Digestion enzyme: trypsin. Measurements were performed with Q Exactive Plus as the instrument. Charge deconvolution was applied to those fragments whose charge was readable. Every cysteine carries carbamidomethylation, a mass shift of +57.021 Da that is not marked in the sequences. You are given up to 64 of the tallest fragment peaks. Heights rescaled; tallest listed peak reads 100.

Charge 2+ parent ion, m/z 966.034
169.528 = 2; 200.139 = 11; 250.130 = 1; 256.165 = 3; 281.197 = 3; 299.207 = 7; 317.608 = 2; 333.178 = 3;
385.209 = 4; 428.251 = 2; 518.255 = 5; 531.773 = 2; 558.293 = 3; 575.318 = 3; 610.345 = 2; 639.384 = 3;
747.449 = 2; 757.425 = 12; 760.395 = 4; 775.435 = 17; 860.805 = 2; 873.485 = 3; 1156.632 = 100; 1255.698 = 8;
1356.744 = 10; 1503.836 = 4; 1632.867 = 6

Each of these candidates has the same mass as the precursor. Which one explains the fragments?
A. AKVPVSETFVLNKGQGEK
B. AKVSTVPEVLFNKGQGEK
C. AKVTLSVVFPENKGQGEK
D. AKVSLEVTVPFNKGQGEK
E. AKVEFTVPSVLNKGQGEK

AKVEFTVPSVLNKGQGEK, labeled E. Series b and y, matched ions: 7 for A, 6 for B, 6 for C, 6 for D and 14 for E.

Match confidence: 99%
Peak annotations:
* 333.178 = y(3)
* 518.255 = y(5)
* 760.395 = y(7)
* 873.485 = y(8)
* 1156.632 = y(11)
* 1255.698 = y(12)
* 1356.744 = y(13)
* 1503.836 = y(14)
* 1632.867 = y(15)
* 200.139 = b(2)
* 299.207 = b(3)
* 428.251 = b(4)
* 575.318 = b(5)
* 775.435 = b(7)
* 281.197 = b(3)-H2O
* 558.293 = b(5)-NH3
* 757.425 = b(7)-H2O
* 385.209 = internal-TVPS
* 639.384 = internal-PSVLNK